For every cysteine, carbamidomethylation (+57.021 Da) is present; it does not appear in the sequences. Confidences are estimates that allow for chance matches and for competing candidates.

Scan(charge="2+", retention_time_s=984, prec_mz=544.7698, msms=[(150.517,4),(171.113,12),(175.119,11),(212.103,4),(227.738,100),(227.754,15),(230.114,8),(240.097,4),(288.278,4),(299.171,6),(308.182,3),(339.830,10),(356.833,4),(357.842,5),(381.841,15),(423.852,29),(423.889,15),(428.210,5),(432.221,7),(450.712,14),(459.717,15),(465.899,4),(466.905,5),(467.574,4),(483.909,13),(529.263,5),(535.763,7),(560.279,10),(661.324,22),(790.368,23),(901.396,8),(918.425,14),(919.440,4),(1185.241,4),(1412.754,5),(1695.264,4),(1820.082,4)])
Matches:
1. GLQETQQER [99%]
Modified residues: none
Formula: C43H73N15O18
Mass error: -0.7 ppm
Explained intensity: 38%
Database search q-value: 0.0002
Measured neutral mass: 1087.525 Da
Stretches of unproven order: G1-L2, Q7-E8
Fragment matches: 171.113 = b2+ | 175.119 = y1+ | 299.171 = b3+ | 428.210 = b4+ | 432.221 = y3+ | 450.712 = y7-H2O++ | 459.717 = y7++ | 529.263 = b5+ | 535.763 = parent-H2O++ | 560.279 = y4+ | 661.324 = y5+ | 790.368 = y6+ | 901.396 = y7-NH3+ | 918.425 = y7+

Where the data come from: Peptides were generated by digestion with trypsin. Fragmented by HCD.